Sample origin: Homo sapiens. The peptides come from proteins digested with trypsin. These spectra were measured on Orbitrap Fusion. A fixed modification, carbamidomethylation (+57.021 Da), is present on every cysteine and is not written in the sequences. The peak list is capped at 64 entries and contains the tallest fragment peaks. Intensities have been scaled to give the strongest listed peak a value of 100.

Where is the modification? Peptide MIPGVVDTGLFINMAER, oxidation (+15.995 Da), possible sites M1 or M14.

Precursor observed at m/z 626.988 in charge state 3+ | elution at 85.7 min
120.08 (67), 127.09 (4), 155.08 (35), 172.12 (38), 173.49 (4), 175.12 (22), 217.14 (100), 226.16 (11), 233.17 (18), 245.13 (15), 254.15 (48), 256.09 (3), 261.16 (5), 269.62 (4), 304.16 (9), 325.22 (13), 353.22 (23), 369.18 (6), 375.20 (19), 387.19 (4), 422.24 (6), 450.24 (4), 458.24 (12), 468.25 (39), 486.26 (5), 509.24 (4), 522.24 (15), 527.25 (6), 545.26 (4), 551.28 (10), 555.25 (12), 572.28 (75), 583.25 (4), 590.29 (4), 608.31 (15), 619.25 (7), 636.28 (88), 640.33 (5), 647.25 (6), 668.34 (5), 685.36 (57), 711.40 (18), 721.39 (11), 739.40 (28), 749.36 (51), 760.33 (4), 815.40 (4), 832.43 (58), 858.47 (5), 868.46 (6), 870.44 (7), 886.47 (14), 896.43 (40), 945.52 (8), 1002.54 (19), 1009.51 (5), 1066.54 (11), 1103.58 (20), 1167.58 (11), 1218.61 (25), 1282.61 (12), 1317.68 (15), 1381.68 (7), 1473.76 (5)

Ion(s) y5 at 636.28, y6 at 749.36 and y7 at 896.43: match for M14, no match for M1. Modification site M14, peptide MIPGVVDTGLFINM[Oxidation]AER.

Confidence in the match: almost certain, 99%
Explained peaks: immonium F = 120.08; internal PG-CO = 127.09; internal PG = 155.08; y1 = 175.12; a2 = 217.14; internal LF-CO = 233.17; b2 = 245.13; internal PGV = 254.15; internal LF = 261.16; y2 = 304.16; internal PGVV = 353.22; y3 = 375.20; internal DTGL = 387.19; y4-CH4SO = 458.24; internal PGVVD = 468.25; y4 = 522.24; y5-CH4SO = 572.28; y5-NH3 = 619.25; y5 = 636.28; y6-CH4SO = 685.36; y6 = 749.36; y7-CH4SO = 832.43; b9 = 870.44; y7 = 896.43; y8-CH4SO = 945.52; y9-CH4SO = 1002.54; y8 = 1009.51; y9 = 1066.54; y10-CH4SO = 1103.58; y10 = 1167.58; y11-CH4SO = 1218.61; y11 = 1282.61; y12-CH4SO = 1317.68; y12 = 1381.68; y14-CH4SO = 1473.76